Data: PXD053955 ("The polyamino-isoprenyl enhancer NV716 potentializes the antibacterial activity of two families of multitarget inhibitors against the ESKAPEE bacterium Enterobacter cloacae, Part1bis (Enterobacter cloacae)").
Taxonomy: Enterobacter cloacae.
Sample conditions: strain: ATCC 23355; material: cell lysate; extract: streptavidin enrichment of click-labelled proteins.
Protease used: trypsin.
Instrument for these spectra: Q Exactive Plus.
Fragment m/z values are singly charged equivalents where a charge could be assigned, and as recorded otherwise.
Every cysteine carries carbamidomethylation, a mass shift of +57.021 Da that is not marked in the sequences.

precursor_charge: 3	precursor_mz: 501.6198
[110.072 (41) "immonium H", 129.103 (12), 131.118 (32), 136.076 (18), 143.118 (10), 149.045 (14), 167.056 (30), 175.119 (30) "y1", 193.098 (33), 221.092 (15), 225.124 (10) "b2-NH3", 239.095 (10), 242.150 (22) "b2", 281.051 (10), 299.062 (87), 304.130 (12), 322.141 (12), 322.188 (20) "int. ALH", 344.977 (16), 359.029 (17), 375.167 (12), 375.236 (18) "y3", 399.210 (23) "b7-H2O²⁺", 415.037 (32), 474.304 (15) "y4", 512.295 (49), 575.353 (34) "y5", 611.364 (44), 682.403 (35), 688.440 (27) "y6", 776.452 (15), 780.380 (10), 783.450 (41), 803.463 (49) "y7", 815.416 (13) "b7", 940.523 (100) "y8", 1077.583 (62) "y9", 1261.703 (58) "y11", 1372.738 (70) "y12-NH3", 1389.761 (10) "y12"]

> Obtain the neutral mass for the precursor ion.
Applying (m/z − 1.00728) × 3 yields 1501.838 Da.

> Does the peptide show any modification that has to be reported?
No modification to report.

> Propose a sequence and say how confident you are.
LQALHHDITVVTR, probability 99%

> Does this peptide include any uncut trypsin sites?
None were missed.

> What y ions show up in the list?
y1, y3, y4, y5, y6, y7, y8, y9, y11 and y12.

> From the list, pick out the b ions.
b2 and b7.